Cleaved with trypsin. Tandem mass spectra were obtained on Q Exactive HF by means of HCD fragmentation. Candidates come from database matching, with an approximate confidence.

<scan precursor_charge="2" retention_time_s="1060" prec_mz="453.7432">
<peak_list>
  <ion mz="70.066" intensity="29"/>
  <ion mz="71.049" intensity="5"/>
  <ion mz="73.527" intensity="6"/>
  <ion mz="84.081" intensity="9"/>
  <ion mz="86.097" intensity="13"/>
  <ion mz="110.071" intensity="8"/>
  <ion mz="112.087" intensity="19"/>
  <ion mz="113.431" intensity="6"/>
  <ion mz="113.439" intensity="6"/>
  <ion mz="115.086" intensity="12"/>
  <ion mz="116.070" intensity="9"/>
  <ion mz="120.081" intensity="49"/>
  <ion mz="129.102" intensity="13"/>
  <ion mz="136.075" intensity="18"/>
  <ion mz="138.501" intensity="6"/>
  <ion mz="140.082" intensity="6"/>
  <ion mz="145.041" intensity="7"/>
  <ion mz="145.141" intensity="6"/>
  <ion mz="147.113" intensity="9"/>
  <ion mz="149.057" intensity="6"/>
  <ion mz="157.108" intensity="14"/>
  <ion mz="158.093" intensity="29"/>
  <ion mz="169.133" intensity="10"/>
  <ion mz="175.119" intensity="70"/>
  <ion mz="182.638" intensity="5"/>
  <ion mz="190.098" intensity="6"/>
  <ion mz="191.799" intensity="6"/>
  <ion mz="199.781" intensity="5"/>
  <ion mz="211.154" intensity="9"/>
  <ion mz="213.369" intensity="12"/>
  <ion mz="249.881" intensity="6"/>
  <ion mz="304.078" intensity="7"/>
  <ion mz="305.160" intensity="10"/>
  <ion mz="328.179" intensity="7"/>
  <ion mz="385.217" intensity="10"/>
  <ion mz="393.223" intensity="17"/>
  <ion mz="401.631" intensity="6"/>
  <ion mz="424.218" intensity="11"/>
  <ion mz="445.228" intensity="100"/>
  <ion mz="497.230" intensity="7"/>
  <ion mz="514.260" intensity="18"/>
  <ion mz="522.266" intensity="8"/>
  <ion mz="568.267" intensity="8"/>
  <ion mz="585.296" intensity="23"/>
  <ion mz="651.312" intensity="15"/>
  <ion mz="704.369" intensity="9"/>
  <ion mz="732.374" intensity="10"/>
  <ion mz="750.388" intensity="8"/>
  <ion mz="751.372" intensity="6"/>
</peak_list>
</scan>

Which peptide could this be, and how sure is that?
RVEEAFR
Confidence: 0.99

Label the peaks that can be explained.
[(112.087, "immonium R-NH3"), (120.081, "immonium F"), (157.108, "y1-H2O"), (158.093, "y1-NH3"), (175.119, "y1"), (305.160, "y2-NH3"), (385.217, "b3"), (393.223, "y3"), (445.228, "prec-NH3++"), (497.230, "b4-NH3"), (514.260, "b4"), (522.266, "y4"), (568.267, "b5-NH3"), (585.296, "b5"), (651.312, "y5"), (704.369, "a6"), (732.374, "b6"), (750.388, "y6")]